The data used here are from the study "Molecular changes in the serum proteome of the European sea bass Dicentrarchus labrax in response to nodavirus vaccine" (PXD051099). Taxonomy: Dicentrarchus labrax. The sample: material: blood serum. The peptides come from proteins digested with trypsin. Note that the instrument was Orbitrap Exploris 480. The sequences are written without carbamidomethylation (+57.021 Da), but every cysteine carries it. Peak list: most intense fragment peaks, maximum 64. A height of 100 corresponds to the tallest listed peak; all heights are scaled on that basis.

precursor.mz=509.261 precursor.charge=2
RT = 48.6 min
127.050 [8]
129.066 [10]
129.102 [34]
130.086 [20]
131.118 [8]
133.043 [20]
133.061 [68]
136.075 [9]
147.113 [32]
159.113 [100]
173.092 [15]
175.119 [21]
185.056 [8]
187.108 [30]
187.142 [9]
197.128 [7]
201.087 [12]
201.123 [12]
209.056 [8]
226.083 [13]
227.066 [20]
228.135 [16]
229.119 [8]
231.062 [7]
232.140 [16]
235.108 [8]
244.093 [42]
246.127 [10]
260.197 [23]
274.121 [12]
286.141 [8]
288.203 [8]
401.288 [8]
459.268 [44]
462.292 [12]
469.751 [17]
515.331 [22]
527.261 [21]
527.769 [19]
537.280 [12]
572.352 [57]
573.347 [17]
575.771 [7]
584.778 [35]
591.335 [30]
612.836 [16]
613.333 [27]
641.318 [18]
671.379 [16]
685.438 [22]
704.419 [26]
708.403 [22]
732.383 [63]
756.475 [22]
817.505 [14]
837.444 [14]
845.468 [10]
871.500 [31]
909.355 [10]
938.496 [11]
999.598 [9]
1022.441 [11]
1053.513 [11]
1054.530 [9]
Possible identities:
1. GDLCINIGR: 99%
Mods: only the fixed ones; Formula: C41H72N14O14S; Share of listed intensity explained: 18%; Protein's organism: Dicentrarchus labrax; Precursor neutral mass: 1016.507 Da; Residues the ladder does not order: G1-D2, N6-I7
Fragment ions: 175.119 y1+, 232.140 y2+, 459.268 y4+, 572.352 y5+, 732.383 y6+, 845.468 y7+, 286.141 b3+, 133.043 imm(C(cam))
Another precursor seems to contribute: SVVQDKDAGLNLLR (3+, m/z 509.95): 187.108 b2+, 288.203 y2+, 401.288 y3+, 515.331 y4+, 685.438 y6+, 756.475 y7+, 871.500 y8+, 999.598 y9+